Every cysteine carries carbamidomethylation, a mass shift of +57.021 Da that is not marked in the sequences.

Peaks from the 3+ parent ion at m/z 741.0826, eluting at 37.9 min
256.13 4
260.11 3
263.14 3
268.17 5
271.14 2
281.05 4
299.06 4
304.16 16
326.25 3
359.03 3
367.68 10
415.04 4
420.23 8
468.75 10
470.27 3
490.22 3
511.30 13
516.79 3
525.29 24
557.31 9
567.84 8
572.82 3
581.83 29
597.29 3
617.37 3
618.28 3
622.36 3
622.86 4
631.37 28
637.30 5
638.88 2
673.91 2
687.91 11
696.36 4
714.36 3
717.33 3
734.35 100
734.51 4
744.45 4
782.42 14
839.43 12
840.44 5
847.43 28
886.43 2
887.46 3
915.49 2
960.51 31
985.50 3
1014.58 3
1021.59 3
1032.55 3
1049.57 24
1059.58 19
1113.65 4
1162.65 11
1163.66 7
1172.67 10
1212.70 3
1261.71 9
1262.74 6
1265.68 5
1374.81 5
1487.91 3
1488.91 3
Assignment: ARELSPQGPIIVLLPFADER
How sure: very strong
Elemental formula: C101H165N27O29
Calculated monoisotopic mass: 2220.2267 Da
Error: -0.3 ppm
Matched intensity: 80%
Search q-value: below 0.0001
Protein: Response regulator (MXAN_4260, Q1D4I8)
Organism: Myxococcus xanthus
Precursor neutral mass: 2220.226 Da
Peaks accounted for: GPI internal at 268.17, y2 at 304.16, y6(2+) at 367.68, b8(2+) at 420.23, b9(2+) at 468.75, b4 at 470.27, y4 at 490.22, b10-NH3(2+) at 516.79, b10(2+) at 525.29, b5 at 557.31, b11-H2O(2+) at 572.82, b11(2+) at 581.83, b12-H2O(2+) at 622.36, b12-NH3(2+) at 622.86, b12(2+) at 631.37, y5 at 637.30, b13(2+) at 687.91, y6-NH3 at 717.33, y6 at 734.35, b14(2+) at 744.45, b7 at 782.42, b8 at 839.43, y7 at 847.43, y8 at 960.51, a10 at 1021.59, b10-NH3 at 1032.55, b10 at 1049.57, y9 at 1059.58, b11 at 1162.65, y10 at 1172.67, b12 at 1261.71, b13 at 1374.81, b14 at 1487.91, b14 M+1 at 1488.91

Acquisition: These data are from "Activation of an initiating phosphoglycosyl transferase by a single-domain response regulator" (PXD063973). Organism(s): Myxococcus xanthus DK 1622. Conditions of this sample: strain: DK1622 background; material: cells. The digesting enzyme was trypsin. The fragmentation method was HCD, and the measurements were made on Orbitrap Exploris 480.